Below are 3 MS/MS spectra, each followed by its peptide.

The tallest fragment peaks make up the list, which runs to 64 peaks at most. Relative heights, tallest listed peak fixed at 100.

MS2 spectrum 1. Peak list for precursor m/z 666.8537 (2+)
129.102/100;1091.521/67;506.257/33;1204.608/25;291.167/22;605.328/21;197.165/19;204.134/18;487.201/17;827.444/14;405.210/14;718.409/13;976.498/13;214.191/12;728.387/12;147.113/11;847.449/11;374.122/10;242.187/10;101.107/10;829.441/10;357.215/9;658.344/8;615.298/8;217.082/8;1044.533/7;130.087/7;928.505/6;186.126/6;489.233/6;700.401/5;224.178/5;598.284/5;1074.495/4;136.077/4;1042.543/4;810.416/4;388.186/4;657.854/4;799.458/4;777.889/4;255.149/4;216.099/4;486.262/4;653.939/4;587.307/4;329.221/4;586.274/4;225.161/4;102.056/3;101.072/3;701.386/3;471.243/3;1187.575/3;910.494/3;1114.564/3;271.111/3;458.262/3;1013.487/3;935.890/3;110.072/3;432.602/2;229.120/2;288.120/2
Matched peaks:
- y1, 147.113
- y2, 204.134
- y3, 291.167
- y4, 405.210
- y5, 506.257
- y6, 605.328
- y7, 718.409
- y8, 847.449
- y9, 976.498
- y10, 1091.521
- y11, 1204.608
- b2, 242.187
- b3, 357.215
- b4, 486.262
- b5, 615.298
- b6, 728.387
- b7, 827.444
- b8, 928.505
- b9, 1042.543
- y1-H2O, 129.102
- y1-NH3, 130.087
- y2-H2O, 186.126
- y4-NH3, 388.186
- y5-NH3, 489.233
- y6-H2O, 587.307
- y7-H2O, 700.401
- y7-NH3, 701.386
- y8-H2O, 829.441
- y10-NH3, 1074.495
- y11-NH3, 1187.575
- b2-H2O, 224.178
- b2-NH3, 225.161
- b7-NH3, 810.416
- b8-H2O, 910.494
- a1, 101.107
- a2, 214.191
- a3, 329.221
- a4, 458.262
- a7, 799.458
- prec-H2O^2, 657.854
- prec-NH3^2, 658.344
- int TN, 216.099
- int ID, 229.120
- int DEE, 374.122
- int EELV, 471.243
- int IDEE, 487.201
- imm(E), 102.056
Possible sequences: {"KIDEELVTNSGK": "99%"}
Mods: none
Formula: C56H97N15O22
Share of listed intensity explained: 88%
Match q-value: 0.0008
Measured neutral mass: 1331.693 Da

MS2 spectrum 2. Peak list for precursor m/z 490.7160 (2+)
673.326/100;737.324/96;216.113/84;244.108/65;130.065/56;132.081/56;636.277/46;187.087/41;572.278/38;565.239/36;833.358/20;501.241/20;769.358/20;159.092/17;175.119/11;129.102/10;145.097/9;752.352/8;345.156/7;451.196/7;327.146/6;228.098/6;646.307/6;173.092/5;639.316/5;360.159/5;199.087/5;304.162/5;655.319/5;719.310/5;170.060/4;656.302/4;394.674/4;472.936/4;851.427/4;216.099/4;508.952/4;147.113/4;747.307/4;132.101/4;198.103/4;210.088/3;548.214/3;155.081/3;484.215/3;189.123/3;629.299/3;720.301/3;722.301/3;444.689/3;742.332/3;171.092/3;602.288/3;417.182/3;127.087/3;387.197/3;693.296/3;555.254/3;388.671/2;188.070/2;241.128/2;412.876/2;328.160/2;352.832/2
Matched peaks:
- y1, 175.119
- y2, 304.162
- y3, 451.196
- y4, 565.239
- y5, 636.277
- y6, 737.324
- b2, 244.108
- b3, 345.156
- y3-CH4SO, 387.197
- y4-CH4SO, 501.241
- y4-NH3, 548.214
- y5-CH4SO, 572.278
- y6-CH4SO, 673.326
- y6-H2O, 719.310
- y6-NH3, 720.301
- y6-H2O^2, 360.159
- b3-H2O, 327.146
- a2, 216.113
- int TA-CO, 145.097
- int TA-H2O, 155.081
- int TA, 173.092
- imm(W), 159.092
Possible sequences: {"GWTANM[+15.9949]ER": "99%"}
Mods: oxidation on M6
Formula: C40H61N13O14S
Share of listed intensity explained: 63%
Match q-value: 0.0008
Measured neutral mass: 979.417 Da

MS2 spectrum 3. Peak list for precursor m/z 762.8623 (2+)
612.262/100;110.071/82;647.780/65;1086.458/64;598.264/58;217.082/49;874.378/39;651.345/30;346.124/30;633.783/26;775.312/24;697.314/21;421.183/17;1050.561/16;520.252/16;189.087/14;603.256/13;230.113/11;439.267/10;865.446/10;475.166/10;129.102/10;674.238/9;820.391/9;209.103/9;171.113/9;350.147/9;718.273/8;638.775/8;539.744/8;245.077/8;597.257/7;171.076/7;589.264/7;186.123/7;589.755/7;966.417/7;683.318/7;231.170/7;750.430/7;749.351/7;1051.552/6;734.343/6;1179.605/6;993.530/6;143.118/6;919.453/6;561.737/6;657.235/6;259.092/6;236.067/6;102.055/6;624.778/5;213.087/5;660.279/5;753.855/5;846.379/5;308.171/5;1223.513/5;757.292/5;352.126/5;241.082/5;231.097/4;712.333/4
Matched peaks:
- y2, 231.170
- y4, 439.267
- y6, 651.345
- y8, 865.446
- y9, 993.530
- y10, 1050.561
- y11, 1179.605
- y13^2, 712.333
- b2, 217.082
- b3, 346.124
- b4, 475.166
- b6, 660.279
- b7, 775.312
- b8, 874.378
- b10, 1086.458
- b11, 1223.513
- b11^2, 612.262
- b12^2, 647.780
- b13^2, 697.314
- b7-H2O, 757.292
- b11-H2O^2, 603.256
- b12-H2O^2, 638.775
- a2, 189.087
- a8, 846.379
- prec-H2O^2, 753.855
- int AV-CO, 143.118
- int AV, 171.113
- int GK, 186.123
- int HA, 209.103
- int PD, 213.087
- int EE-CO, 231.097
- int EE-H2O, 241.082
- int DE, 245.077
- int EE, 259.092
- int HAV, 308.171
- int PDH, 350.147
- int PDHA, 421.183
- int PDHAV, 520.252
- imm(E), 102.055
- imm(H), 110.071
Possible sequences: {"TDEEGKDVPDHAVL": "99%"}
Mods: none
Formula: C64H101N17O26
Share of listed intensity explained: 75%
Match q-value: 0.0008
Measured neutral mass: 1523.710 Da

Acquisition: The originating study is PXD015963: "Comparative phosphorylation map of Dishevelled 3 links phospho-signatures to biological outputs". Origin (species): Homo sapiens. Protein cleavage by trypsin. Mass spectrometer LTQ Orbitrap Elite, fragmentation HCD.